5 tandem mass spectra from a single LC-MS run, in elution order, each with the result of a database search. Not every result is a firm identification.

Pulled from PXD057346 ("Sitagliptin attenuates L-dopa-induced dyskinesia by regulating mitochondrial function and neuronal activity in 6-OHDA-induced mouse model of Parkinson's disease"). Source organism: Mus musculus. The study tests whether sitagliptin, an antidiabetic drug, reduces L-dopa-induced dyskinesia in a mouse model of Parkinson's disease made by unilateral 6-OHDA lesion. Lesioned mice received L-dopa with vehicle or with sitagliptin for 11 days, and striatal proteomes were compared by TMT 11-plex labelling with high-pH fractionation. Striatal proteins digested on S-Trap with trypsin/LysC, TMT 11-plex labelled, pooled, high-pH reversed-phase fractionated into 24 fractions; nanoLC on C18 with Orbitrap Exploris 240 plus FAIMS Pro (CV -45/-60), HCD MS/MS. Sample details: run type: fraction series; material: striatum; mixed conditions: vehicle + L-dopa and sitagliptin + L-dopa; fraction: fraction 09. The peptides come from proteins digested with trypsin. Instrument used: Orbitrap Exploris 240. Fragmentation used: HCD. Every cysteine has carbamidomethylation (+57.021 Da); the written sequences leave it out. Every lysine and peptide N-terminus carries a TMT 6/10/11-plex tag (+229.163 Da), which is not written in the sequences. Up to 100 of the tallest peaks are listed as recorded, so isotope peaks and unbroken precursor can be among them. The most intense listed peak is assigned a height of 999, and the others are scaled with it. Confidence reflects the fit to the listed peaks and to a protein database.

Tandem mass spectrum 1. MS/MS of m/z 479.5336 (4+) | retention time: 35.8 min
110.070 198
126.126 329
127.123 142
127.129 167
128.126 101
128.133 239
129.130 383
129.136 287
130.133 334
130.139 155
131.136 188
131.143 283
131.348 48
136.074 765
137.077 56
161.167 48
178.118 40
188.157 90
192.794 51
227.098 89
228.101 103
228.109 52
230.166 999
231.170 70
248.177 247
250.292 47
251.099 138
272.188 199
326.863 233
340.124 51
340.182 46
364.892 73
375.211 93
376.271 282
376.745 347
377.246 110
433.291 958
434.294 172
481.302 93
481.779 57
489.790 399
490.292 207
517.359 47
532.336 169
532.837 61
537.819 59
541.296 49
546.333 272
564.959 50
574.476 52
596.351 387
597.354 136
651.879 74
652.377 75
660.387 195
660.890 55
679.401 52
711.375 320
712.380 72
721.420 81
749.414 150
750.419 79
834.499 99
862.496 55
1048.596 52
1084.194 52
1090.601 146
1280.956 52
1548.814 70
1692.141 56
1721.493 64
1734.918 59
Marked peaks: nothing assigned
Rank 1: not identified
Precursor neutral mass: 1914.105 Da

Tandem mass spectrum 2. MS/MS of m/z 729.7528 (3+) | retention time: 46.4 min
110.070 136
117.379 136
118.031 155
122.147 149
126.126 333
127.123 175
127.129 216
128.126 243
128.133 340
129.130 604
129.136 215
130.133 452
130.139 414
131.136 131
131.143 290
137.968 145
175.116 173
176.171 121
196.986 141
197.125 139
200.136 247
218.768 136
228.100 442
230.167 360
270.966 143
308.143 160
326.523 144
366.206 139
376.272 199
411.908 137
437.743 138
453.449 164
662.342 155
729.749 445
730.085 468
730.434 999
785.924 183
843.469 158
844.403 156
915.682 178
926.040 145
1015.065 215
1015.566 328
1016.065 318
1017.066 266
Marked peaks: nothing assigned
Rank 1: none found
Precursor neutral mass: 2186.237 Da

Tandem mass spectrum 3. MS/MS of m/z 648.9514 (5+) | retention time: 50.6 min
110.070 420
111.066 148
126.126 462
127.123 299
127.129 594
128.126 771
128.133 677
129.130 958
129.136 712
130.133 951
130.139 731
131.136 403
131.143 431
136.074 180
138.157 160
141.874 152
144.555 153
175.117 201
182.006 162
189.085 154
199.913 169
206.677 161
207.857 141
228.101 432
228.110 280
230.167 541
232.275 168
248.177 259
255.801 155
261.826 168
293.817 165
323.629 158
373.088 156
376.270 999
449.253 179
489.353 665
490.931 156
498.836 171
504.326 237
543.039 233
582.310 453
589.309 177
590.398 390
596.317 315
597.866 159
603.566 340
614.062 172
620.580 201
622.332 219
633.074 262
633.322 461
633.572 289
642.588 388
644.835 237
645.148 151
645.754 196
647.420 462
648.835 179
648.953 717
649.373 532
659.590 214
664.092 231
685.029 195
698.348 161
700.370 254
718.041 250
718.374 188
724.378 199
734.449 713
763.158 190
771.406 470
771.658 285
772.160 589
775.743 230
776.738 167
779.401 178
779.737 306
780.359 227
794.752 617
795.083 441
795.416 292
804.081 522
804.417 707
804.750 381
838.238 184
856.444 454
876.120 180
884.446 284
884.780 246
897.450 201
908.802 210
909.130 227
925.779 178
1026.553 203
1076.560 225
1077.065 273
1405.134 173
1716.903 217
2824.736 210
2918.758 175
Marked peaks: nothing assigned
Rank 1: none found
Precursor neutral mass: 3239.721 Da

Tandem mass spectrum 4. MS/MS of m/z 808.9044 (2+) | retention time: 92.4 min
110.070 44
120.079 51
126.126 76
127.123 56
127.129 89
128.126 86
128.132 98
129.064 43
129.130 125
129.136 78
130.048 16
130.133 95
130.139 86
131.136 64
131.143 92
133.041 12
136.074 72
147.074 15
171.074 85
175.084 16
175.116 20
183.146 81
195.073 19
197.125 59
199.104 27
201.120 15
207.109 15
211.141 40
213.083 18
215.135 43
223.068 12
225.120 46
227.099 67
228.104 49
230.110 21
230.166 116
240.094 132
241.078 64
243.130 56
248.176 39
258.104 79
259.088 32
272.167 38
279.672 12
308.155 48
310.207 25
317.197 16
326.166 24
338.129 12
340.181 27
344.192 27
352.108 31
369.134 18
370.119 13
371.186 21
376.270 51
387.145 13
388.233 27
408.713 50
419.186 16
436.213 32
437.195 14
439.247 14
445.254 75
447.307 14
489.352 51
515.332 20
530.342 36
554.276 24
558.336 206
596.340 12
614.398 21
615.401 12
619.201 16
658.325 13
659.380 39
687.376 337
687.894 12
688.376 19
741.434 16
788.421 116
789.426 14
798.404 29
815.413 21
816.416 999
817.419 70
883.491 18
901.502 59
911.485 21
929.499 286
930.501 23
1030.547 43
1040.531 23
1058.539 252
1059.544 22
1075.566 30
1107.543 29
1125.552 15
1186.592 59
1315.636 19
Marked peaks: nothing assigned
Rank 1: unknown
Precursor neutral mass: 1615.794 Da

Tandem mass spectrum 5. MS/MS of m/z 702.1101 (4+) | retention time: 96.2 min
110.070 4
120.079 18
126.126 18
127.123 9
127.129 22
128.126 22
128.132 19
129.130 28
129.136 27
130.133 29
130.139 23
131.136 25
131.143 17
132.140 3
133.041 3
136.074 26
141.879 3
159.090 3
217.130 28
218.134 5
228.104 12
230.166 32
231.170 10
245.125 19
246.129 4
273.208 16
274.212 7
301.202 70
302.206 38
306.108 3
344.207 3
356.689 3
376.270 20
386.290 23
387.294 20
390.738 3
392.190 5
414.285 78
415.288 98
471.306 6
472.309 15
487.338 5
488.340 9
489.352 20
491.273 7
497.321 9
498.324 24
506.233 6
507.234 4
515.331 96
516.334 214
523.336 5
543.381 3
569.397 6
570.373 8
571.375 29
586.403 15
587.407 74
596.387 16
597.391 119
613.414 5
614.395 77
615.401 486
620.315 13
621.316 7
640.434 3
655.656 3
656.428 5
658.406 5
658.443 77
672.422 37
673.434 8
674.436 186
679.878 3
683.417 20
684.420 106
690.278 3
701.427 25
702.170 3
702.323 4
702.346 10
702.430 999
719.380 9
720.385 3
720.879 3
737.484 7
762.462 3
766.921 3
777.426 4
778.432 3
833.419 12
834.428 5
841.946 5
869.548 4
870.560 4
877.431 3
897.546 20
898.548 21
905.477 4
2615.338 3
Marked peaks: 376.270 -> y(1) +K, 489.352 -> y(2) +L, 762.462 -> y(4) +CL, 905.477 -> y(12)(2+), 344.207 -> b(1) +N, 491.273 -> b(2) +F, 620.315 -> b(3) +E, 719.380 -> b(4) +V, 833.419 -> b(5) +N, 120.079 -> immonium F, 133.041 -> immonium C(cam), 136.074 -> immonium Y, 230.166 -> intact tag, 126.126 -> reporter ion, 127.123 -> reporter ion, 127.129 -> reporter ion, 128.126 -> reporter ion, 128.132 -> reporter ion, 129.130 -> reporter ion, 129.136 -> reporter ion, 130.133 -> reporter ion, 130.139 -> reporter ion, 131.136 -> reporter ion, 131.143 -> reporter ion, 132.140 -> reporter ion 13C, 231.170 -> intact tag 13C, 621.316 -> b(3) 13C, 720.385 -> b(4) 13C, 834.428 -> b(5) 13C
Rank 1: NFEVNYQELQREYTCLLK
Certainty: moderate, 80%
Precursor neutral mass: 2804.411 Da